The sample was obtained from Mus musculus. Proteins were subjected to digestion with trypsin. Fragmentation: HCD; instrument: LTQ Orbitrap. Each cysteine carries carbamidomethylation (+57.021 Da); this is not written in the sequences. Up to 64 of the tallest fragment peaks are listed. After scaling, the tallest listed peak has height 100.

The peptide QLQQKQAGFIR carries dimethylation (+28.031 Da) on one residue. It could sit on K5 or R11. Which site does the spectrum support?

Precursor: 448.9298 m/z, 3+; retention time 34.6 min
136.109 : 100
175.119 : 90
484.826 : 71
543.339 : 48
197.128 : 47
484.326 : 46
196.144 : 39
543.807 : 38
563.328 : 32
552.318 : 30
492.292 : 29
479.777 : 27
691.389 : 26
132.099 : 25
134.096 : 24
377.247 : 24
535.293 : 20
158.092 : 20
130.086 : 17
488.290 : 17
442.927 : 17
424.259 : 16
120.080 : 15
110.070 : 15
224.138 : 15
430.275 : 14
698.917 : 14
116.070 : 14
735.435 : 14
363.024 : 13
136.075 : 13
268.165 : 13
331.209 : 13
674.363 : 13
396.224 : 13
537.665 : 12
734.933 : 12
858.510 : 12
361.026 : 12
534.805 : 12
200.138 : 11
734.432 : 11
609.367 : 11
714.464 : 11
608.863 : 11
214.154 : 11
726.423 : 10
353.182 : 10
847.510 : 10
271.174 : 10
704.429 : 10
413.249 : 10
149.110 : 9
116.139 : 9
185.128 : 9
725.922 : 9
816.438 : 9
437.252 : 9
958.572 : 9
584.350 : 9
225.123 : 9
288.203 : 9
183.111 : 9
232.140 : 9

The modification is placed on K5, which gives QLQQK(+28.03)QAGFIR. It is K5, and not R11, that fits y1 at 175.119, y4 at 492.292 and y5 at 563.328.

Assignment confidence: probable, 90%
Peak labels: 175.12 is y1, 288.20 is y2, 492.29 is y4, 563.33 is y5, 691.39 is y6, 847.51 is y7, 424.26 is y7^2, 488.29 is y8^2, 552.32 is y9^2, 608.86 is y10^2, 158.09 is y1-NH3, 271.17 is y2-NH3, 674.36 is y6-NH3, 479.78 is y8-NH3^2, 543.81 is y9-NH3^2, 224.14 is b2-H2O, 225.12 is b2-NH3, 353.18 is b3-NH3, 214.15 is a2, 442.93 is p-H2O^3, 413.25 is internal QQK(+28.03), 120.08 is immonium F, 609.37 is y10^2 iso1